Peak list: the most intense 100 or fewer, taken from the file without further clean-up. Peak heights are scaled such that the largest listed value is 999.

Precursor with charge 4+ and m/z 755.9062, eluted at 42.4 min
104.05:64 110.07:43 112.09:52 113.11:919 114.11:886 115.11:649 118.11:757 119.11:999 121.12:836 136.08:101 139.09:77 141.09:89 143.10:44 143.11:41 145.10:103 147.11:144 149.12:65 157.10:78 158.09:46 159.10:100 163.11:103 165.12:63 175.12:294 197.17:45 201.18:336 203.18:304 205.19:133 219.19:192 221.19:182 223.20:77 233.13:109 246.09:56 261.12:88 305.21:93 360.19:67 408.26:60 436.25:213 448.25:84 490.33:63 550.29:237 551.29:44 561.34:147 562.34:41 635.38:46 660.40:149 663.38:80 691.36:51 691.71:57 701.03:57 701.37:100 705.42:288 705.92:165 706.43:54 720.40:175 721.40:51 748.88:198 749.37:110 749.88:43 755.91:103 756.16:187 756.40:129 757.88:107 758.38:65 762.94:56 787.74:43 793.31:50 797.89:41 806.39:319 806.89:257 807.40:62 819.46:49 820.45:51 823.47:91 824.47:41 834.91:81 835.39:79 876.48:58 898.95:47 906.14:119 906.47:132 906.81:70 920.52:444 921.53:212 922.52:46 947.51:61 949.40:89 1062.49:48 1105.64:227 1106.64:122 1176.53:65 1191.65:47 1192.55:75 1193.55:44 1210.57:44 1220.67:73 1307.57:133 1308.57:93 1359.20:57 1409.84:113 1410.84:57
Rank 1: (+304.21)-MNLGVGAYRDDN(+0.98)GK(+304.21)PYVLSSVR (99%)
Elemental formula: C118[13C]14H214N36[15N]2O40S
Monoisotopic mass: 3019.6011 Da
Precursor error: -1.8 ppm
Intensity explained: 73%
Backbone bonds with an ion: 16 of 21
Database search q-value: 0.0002
Residues whose order the peaks leave open: A7-D10, S19-V21
Matched peaks:
104.05 imm M
112.09 imm R-NH3
113.11 reporter
114.11 reporter
115.11 reporter
118.11 reporter
119.11 reporter
121.12 reporter
136.08 imm Y
157.10 internal GV
158.09 y1-NH3
175.12 y1
233.13 internal PY-CO
261.12 internal PY
360.19 internal PYV
408.26 a1
436.25 b1
448.25 y4
490.33 internal GK(+304.21)
550.29 b2
551.29 b2 isotope
561.34 y5
562.34 y5 isotope
635.38 a3
660.40 y6
663.38 b3
691.36 b10^2+
701.03 b14^3+
701.37 b14^3+ isotope
705.42 y10^2+
705.92 y10^2+ isotope
706.43 y10^2+ 2nd isotope
720.40 b4
721.40 b4 isotope
748.88 b11^2+
749.37 b11^2+ isotope
749.88 b11^2+ 2nd isotope
755.91 precursor^4+
756.16 precursor^4+ isotope
756.40 precursor^4+ 2nd isotope
762.94 y11^2+
787.74 b16^3+
797.89 b12-NH3^2+
806.39 b12^2+
806.89 b12^2+ isotope
807.40 b12^2+ 2nd isotope
819.46 b5
820.45 y12^2+
823.47 y7
824.47 y7 isotope
834.91 b13^2+
876.48 b6
920.52 y8
921.53 y8 isotope
922.52 y8 2nd isotope
947.51 y14-NH3^2+
1409.84 y10
1410.84 y10 isotope

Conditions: Sampled organism(s): Capra hircus. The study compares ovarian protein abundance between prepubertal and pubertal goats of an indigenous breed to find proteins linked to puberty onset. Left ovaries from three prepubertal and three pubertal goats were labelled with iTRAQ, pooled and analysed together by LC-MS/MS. Experimental condition: strain: Anhui white goat; material: ovary; itraq mix: prepubertal and pubertal ovaries. The protein sample was treated with trypsin for digestion. Mass spectrometer: Q Exactive HF.